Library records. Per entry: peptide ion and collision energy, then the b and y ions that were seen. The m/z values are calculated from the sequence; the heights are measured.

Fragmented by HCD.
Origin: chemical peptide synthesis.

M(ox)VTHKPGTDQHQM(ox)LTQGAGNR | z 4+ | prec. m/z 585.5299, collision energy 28
[237.6246,57] = y5++, [247.1111,151] = b2, [301.6539,87] = y6++, [346.1833,221] = y3, [348.1588,59] = b3, [352.1777,129] = y7++, [417.2205,198] = y4, [459.5507,99] = b12+++
[474.2419,999] = y5, [492.2344,266] = b9++, [508.5625,478] = b13+++, [546.2572,553] = b14+++, [546.2667,553] = y10++, [576.2690,229] = y16+++, [579.9398,472] = b15+++, [602.3005,776] = y6
[613.3126,77] = b5, [622.6259,130] = b16+++, [624.7932,258] = b11++, [641.6331,119] = b17+++, [664.6537,85] = y18+++, [665.3121,153] = b18+++, [678.8255,118] = y12++, [698.3362,483] = y19+++
[703.3482,371] = y7, [731.3590,95] = y20+++, [816.4323,138] = y8, [863.8999,195] = y16++, [869.4060,114] = b15++

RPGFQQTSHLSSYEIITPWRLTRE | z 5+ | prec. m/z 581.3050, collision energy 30
[148.0604,222] = y1, [254.1611,43] = b2, [293.6584,37] = b5++, [311.1826,30] = b3, [319.8470,23] = y7+++, [458.2510,88] = b4, [479.2669,338] = y7++, [518.2933,24] = y4
[520.2570,113] = b9++, [529.7907,519] = y8++, [576.7991,169] = b10++, [586.3328,999] = y9++, [620.3151,111] = b11++, [642.8748,657] = y10++, [663.8311,224] = b12++, [667.6899,27] = y16+++
[674.3944,33] = y5, [707.3961,321] = y11++, [730.3832,43] = y18+++, [745.3628,182] = b13++, [809.8840,481] = b14++, [815.4158,38] = b7, [866.4261,81] = b15++, [875.9598,42] = y14++
[902.4479,29] = b8, [1039.5068,31] = b9

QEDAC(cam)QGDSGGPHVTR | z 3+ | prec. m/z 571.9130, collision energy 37
[175.1190,356] = y1, [256.6506,212] = y4++, [258.1085,148] = b2, [276.1666,859] = y2, [305.1770,512] = y5++, [333.6877,375] = y6++, [362.1985,458] = y7++, [373.1354,67] = b3
[375.2350,744] = y3, [405.7145,999] = y8++, [444.1725,109] = b4, [463.2279,229] = y9++, [491.7387,532] = y10++, [512.2939,444] = y4, [555.7679,104] = y11++, [604.2031,41] = b5
[609.3467,680] = y5, [635.7833,113] = y12++, [666.3682,391] = y6, [671.3019,40] = y13++, [723.3896,779] = y7, [728.8153,28] = y14++, [810.4217,906] = y8, [925.4486,310] = y9
[982.4701,919] = y10, [1110.5287,222] = y11, [1270.5593,22] = y12

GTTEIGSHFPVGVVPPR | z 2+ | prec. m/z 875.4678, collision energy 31
[175.1190,35] = y1, [272.1717,27] = y2, [369.2245,582] = y3, [389.1667,124] = b4, [468.2929,104] = y4, [502.2508,21] = b5, [552.8193,91] = y10++, [596.3353,20] = y11++
[624.3828,121] = y6, [624.8460,91] = y12++, [681.3881,106] = y13++, [723.4512,19] = y7, [745.9094,35] = y14++, [783.3632,145] = b8, [796.4332,61] = y15++, [820.5040,999] = y8
[930.4316,341] = b9, [967.5724,497] = y9, [1104.6312,208] = y10, [1126.5527,30] = b11, [1191.6633,103] = y11, [1248.6848,470] = y12, [1282.6426,62] = b13, [1361.7688,71] = y13
[1381.7111,126] = b14

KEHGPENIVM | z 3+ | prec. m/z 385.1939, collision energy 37
[150.0583,999] = y1, [249.1267,220] = y2, [275.1426,49] = b5++, [339.6639,184] = b6++, [395.2037,173] = b3, [396.6854,213] = b7++, [452.2252,182] = b4, [678.3206,173] = b6
[792.3635,550] = b7

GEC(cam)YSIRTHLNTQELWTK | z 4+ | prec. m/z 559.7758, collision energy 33
[147.1128,773] = y1, [187.0713,853] = b2, [248.1605,832] = y2, [347.1020,129] = b3, [434.2398,625] = y3, [453.2400,49] = y7++, [547.3239,479] = y4, [552.7482,85] = b9++
[576.3127,136] = y14+++, [609.2902,101] = b10++, [630.6671,302] = y15+++, [635.3329,38] = y10++, [666.3117,222] = b11++, [676.3665,629] = y5, [684.0107,999] = y16+++, [763.9073,58] = y12++
[780.8648,61] = b13++, [804.4250,214] = y6, [820.4493,99] = y13++, [845.3861,137] = b14++, [863.9654,450] = y14++, [905.4727,257] = y7, [945.4971,102] = y15++, [1019.5156,269] = y8
[1132.5997,54] = y9

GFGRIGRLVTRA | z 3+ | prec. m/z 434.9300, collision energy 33
[205.0972,294] = b2, [246.1561,66] = y2, [262.1186,82] = b3, [347.2037,351] = y3, [372.7168,999] = b7++, [386.7430,210] = y7++, [418.2197,124] = b4, [429.2589,769] = b8++
[443.2851,575] = y8++, [446.2722,549] = y4, [478.7931,167] = b9++, [549.8464,81] = y10++, [559.3562,693] = y5

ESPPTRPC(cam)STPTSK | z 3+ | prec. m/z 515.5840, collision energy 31
[147.1128,43] = y1, [216.6263,3] = y4++, [217.0819,26] = b2, [234.1448,34] = y2, [335.1925,3] = y3, [432.2453,45] = y4, [439.2078,10] = y8++, [517.2584,25] = y9++
[533.2930,7] = y5, [567.7822,95] = y10++, [616.3086,999] = y11++, [620.3250,8] = y6, [664.8350,386] = y12++, [708.3510,20] = y13++, [780.3557,3] = y7, [877.4084,23] = y8
[1231.6100,5] = y11

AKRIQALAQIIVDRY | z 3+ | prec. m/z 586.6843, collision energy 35
[182.0812,517] = y1, [200.1394,34] = b2, [333.1845,26] = y5++, [334.7137,104] = b6++, [338.1823,274] = y2, [356.2405,85] = b3, [391.2558,140] = b7++, [426.7743,144] = b8++
[453.2092,186] = y3, [469.3245,29] = b4, [490.8036,237] = b9++, [547.3456,57] = b10++, [552.2776,695] = y4, [597.3831,118] = b5, [665.3617,999] = y5, [668.4202,193] = b6
[778.4457,511] = y6, [781.5043,214] = b7, [852.5414,237] = b8, [906.5043,207] = y7, [977.5414,178] = y8, [980.6000,236] = b9, [1093.6841,49] = b10

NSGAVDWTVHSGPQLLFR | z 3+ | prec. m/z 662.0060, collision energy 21
[175.1190,73] = y1, [202.0822,332] = b2, [259.1037,148] = b3, [330.1408,333] = b4, [429.2092,95] = b5, [527.7933,82] = y9++, [627.8513,190] = y11++, [720.8909,230] = y12++
[778.4044,773] = y13++, [827.9387,809] = y14++, [863.4572,372] = y15++, [891.9680,999] = y16++, [935.4839,146] = y17++